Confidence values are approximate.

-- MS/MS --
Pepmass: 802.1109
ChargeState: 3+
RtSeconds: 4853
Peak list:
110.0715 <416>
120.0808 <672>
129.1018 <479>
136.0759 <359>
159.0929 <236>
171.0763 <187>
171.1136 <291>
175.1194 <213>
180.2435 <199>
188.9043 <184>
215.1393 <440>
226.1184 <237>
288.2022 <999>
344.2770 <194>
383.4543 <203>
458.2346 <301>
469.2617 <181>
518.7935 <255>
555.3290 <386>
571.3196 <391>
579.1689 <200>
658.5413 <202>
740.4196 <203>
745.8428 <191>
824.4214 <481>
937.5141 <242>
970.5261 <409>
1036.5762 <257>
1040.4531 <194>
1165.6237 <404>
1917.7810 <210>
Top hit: ARDIVPGDIVEVAVGDKVPADIR (tentative, 45%) or ARDIVPGDIVEVAVGDKVPADLR (tentative, 45%)
I/L variants: identical fragment masses.
Neutral mass: 2403.311 Da
Annotated peaks (top candidate):
175.1194	y1
288.2022	y2
571.3196	y5
970.5261	y9
555.3290	b5
824.4214	b8
937.5141	b9
469.2617	b9^2
1036.5762	b10
518.7935	b10^2
1165.6237	b11
171.1136	internal VA

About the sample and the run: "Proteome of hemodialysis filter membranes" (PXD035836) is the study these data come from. Organism: Homo sapiens. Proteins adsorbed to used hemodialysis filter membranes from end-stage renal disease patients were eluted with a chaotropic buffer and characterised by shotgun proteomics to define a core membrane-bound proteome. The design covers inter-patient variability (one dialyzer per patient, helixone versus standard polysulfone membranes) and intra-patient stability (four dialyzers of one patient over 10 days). Protein digestion was performed with trypsin. Spectra were acquired by HCD fragmentation.